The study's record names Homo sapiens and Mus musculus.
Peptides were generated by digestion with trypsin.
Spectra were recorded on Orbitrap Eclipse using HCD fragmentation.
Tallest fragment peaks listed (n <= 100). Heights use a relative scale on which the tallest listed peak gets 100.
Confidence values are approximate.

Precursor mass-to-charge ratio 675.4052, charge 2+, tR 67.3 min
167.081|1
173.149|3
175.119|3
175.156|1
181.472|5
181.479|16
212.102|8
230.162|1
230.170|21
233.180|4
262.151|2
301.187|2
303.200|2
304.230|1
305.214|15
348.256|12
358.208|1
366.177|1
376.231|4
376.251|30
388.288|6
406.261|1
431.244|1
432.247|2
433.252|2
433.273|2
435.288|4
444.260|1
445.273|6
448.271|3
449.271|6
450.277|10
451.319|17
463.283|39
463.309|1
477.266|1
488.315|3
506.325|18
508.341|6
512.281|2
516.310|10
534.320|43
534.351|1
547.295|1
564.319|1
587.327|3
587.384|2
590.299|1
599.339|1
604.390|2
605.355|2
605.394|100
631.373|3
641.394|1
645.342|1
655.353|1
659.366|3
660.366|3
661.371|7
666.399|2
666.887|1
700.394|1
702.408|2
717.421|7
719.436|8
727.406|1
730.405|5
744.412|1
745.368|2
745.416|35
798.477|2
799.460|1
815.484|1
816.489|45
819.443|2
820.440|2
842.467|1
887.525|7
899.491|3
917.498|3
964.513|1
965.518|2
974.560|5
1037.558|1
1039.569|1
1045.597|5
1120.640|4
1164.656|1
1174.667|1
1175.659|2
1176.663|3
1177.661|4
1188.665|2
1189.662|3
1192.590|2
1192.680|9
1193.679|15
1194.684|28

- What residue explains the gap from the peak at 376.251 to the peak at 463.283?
  A difference of 87.032 is observed; it matches serine (S), residue mass 87.032.

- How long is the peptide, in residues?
  Its length is 8 residues.

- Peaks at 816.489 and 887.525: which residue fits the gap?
  Taking the difference yields 71.036, in agreement with alanine (A), residue mass 71.037.

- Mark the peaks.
  - internal-PN, 212.102
- tag ion, 305.214
- a1, 348.256
- internal-PNPG, 366.177
- b1, 376.251
- a2, 435.288
- b2-H2O, 445.273
- y1, 451.319
- b2, 463.283
- a3, 506.325
- y2, 508.341
- b3-H2O, 516.310
- b3, 534.320
- y3-H2O, 587.384
- y3, 605.394
- b4, 631.373
- parent-H2O++, 666.399
- parent-NH3++, 666.887
- y4-NH3, 702.408
- a5, 717.421
- y4, 719.436
- b5-H2O, 727.406
- b5, 745.416
- y5-NH3, 799.460
- y5, 816.489
- b6, 842.467
- y6, 887.525
- b7, 899.491
- y7, 974.560

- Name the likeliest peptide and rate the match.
  [TMTpro]-ASAPNPGK[TMTpro] [99%]

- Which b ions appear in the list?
  b1, b2, b3, b4, b5, b6 and b7.